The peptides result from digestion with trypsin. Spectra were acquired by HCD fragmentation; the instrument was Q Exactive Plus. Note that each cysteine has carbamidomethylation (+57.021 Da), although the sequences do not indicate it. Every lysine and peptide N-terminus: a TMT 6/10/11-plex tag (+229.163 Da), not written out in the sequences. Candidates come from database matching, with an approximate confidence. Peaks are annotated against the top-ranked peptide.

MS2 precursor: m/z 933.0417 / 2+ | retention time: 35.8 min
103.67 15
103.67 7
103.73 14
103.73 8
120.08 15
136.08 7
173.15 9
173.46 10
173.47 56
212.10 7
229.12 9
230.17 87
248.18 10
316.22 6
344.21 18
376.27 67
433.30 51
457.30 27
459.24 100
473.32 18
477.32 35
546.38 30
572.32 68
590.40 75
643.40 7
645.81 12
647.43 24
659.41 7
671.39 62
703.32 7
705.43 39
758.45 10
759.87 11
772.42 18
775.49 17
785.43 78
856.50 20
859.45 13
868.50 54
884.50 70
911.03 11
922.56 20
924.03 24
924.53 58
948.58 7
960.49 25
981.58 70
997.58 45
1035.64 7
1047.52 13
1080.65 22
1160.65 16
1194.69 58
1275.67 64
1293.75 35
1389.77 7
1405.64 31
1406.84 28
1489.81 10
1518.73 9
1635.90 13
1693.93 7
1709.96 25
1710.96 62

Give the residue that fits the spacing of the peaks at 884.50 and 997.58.
Peak-to-peak difference 113.08; matches leucine or isoleucine (L/I), residue mass 113.08.

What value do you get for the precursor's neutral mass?
It comes to 1864.069 Da, via (m/z − 1.00728) × 2.

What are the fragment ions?
y1 +K at 376.27, y2 +T at 477.32, y3 +L at 590.40, y4 +D at 705.43, y5 +Y at 868.50, y6 +L at 981.58, y7 +V at 1080.65, y8 +N at 1194.69, y9 +V at 1293.75, y10 +L at 1406.84, b1 +N at 344.21, b2 +D at 459.24, b3 +L at 572.32, b4 +V at 671.39, b5 +N at 785.43, b6 +V at 884.50, b7 +L at 997.58, b8 +Y at 1160.65, b9 +D at 1275.67, b11 +LT at 1489.81, a1 at 316.22, a4 at 643.40, a6 at 856.50, prec-H2O++ at 924.03, prec-NH3++ at 924.53, int. DL at 229.12, imm Y at 136.08, intact tag at 230.17

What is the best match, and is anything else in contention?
{"NDLVNVLYDLTK": 0.99}

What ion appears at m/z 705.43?
At m/z 705.43 the ion is y4, which denotes the last 4 residues (DLTK), charge 1+.